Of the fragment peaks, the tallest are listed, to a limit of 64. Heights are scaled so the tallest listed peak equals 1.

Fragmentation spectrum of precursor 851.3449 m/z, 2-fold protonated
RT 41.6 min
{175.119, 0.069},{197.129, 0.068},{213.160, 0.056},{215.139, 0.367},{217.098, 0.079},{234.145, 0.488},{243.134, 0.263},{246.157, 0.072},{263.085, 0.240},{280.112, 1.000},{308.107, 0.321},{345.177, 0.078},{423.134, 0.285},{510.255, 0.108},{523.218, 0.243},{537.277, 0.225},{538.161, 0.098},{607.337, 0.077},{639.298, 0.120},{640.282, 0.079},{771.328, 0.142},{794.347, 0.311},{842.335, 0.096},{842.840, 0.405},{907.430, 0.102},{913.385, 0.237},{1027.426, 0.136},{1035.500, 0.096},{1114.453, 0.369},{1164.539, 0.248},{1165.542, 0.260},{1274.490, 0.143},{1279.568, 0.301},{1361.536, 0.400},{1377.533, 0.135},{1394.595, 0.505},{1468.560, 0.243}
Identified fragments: 280.112 = a2 | 1394.595 = y11 | 234.145 = y2 | 842.840 = parent-NH3 2+ | 308.107 = b2 | 794.347 = y6 | 1279.568 = y10 | 423.134 = b3 | 1165.542 = y9 isotope | 1164.539 = y9 | 523.218 = y4 | 1468.560 = b11 | 771.328 = y12 2+ | 907.430 = y7 | 538.161 = b4 | 842.335 = parent-H2O 2+ | 1035.500 = y8 | 640.282 = y10 2+ | 345.177 = y3-H2O
Candidates:
1. C[+57.0215]FDDEQIRDC[+57.0215]ESK - almost certain, 99%
Mods: carbamidomethylation on C1 and carbamidomethylation on C10
Molecular formula: C67H104N20O28S2
Monoisotopic mass: 1700.6770 Da
Precursor error: -1.1 ppm
Share of listed intensity explained: 63%
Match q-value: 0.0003
Order not shown by the fragments: R8-D9, C10-E11, S12-K13

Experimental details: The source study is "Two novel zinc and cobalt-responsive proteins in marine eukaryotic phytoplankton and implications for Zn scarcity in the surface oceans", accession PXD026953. The sample: organism: Thalassiosira pseudonana; strain: CCMP1335; material: whole cells; treatment: cobalt added (no zinc); time: log phase; medium: EDTA-buffered trace metal seawater medium. Protease for the digest: trypsin. Mass spectrometer: Q Exactive.